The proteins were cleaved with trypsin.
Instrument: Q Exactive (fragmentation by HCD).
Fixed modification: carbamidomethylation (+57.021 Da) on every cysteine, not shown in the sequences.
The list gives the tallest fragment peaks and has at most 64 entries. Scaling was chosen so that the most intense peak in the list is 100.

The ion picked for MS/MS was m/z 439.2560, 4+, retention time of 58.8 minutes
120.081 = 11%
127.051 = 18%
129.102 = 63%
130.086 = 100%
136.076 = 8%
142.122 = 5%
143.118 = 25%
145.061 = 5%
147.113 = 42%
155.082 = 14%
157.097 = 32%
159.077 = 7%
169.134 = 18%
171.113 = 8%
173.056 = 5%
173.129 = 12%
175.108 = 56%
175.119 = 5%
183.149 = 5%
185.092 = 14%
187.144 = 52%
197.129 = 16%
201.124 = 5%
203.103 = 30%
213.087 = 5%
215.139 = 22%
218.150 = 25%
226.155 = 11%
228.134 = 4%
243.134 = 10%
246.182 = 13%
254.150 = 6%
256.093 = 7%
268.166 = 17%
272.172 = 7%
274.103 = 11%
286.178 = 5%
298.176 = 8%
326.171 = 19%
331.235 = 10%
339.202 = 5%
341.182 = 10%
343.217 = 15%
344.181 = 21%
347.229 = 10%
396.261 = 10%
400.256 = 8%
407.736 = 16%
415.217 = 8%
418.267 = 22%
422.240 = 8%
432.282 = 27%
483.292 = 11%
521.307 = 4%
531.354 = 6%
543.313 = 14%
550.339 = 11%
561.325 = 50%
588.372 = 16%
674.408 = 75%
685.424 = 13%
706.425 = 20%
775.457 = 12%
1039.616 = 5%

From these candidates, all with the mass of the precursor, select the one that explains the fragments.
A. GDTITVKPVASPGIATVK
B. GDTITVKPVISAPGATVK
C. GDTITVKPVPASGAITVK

A, which is GDTITVKPVASPGIATVK. Counting the matched b and y ions gives 11 for A, 7 for B and 8 for C.

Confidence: confident
Marked peaks: 130.09 -> y1-NH3; 129.10 -> y1-H2O; 147.11 -> y1; 418.27 -> y4; 268.17 -> PVA internal; 588.37 -> y6; 343.22 -> y7^2+; 246.18 -> y2; 685.42 -> y7; 274.10 -> b3; 347.23 -> y3; 396.26 -> KPVA internal; 400.26 -> y4-H2O; 256.09 -> b3-H2O; 531.35 -> y5; 201.12 -> y4-NH3^2+; 173.06 -> b2; 339.20 -> PGIA internal; 1039.62 -> y11; 286.18 -> y6-NH3^2+; 145.06 -> a2